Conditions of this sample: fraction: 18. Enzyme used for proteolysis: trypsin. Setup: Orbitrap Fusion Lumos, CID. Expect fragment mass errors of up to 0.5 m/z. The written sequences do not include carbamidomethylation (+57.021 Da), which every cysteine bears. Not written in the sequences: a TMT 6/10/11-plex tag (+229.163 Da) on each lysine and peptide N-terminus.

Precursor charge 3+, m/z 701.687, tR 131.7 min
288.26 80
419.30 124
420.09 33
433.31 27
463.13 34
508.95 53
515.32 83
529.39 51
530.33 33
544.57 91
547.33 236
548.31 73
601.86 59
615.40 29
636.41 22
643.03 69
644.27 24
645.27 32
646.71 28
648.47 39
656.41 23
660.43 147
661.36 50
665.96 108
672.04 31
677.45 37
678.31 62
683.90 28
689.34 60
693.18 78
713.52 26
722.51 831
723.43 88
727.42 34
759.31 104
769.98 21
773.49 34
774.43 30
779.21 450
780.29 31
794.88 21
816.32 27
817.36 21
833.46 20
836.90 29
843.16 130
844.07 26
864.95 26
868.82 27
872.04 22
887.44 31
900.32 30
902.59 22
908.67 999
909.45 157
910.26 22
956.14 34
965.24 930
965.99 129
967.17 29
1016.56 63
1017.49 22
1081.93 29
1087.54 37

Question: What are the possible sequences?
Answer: GDLPDCEADQLLQMIR
How sure: high
Not ruled out: none found

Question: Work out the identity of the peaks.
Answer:
ion	m/z
y2	288.26
y3	419.30
b3	515.32
y9²⁺ or b8²⁺	544.57
y4	547.33
y4 M+1	548.31
b9²⁺	601.86
y5	660.43
y5 M+1	661.36
b10²⁺	665.96
b11²⁺	722.51
b5	727.42
y6	773.49
b12²⁺	779.21
y13²⁺	794.88
b13²⁺	843.16
b6	887.44
b14²⁺	908.67
b15²⁺	965.24

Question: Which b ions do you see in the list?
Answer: b3, b5, b6, b9, b10, b11, b12, b13, b14 and b15.

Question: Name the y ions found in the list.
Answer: y2, y3, y4, y5, y6 and y13.

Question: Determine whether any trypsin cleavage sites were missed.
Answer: Zero missed sites.

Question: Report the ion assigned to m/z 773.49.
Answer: What appears at m/z 773.49 is y6, namely the last 6 residues (LLQMIR), charge 1+.